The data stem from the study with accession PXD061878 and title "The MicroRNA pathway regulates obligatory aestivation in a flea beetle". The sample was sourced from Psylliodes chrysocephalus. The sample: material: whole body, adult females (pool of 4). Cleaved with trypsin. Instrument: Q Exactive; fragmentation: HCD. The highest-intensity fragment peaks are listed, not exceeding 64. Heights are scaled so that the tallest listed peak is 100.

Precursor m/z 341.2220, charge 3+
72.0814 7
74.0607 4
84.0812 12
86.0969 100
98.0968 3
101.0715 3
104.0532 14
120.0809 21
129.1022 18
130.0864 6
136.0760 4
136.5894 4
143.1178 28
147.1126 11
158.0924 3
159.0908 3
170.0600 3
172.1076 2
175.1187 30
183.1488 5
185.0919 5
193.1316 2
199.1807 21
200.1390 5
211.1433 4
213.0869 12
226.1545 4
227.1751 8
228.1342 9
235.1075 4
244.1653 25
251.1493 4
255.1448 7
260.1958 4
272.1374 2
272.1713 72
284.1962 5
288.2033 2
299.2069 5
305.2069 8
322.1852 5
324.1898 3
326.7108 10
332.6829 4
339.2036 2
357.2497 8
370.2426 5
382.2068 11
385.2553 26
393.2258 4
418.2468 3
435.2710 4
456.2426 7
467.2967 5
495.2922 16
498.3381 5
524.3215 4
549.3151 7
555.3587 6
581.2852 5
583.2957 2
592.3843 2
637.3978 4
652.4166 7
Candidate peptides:
#1 GIKAPGIIPR [secure]
PTMs: none
Elemental formula: C47H84N14O11
Precursor error: -0.2 ppm
Bonds covered: 7 of 9
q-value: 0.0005
From protein: ATP synthase subunit alpha (PSYICH_LOCUS15136, A0A9P0DC57)
Species: Psylliodes chrysocephalus
Precursor neutral mass: 1020.644 Da
Peptide ends: one end was not made by the enzyme
Assignments: 175.12 [y1] | 272.17 [y2] | 136.59 [y2^2] | 385.26 [y3] | 193.13 [y3^2] | 498.34 [y4] | 555.36 [y5] | 652.42 [y6] | 326.71 [y6^2] | 299.21 [b3] | 370.24 [b4] | 467.30 [b5] | 524.32 [b6] | 637.40 [b7] | 158.09 [y1-17] | 255.14 [y2-17] | 143.12 [a2] | 183.15 [IP-28 internal] | 199.18 [II-28 internal] | 200.14 [KA internal] | 211.14 [IP internal] | 227.18 [II internal] | 284.20 [GII internal] | 339.20 [APGI internal] | 84.08 [immonium K-17] | 86.10 [immonium L/I]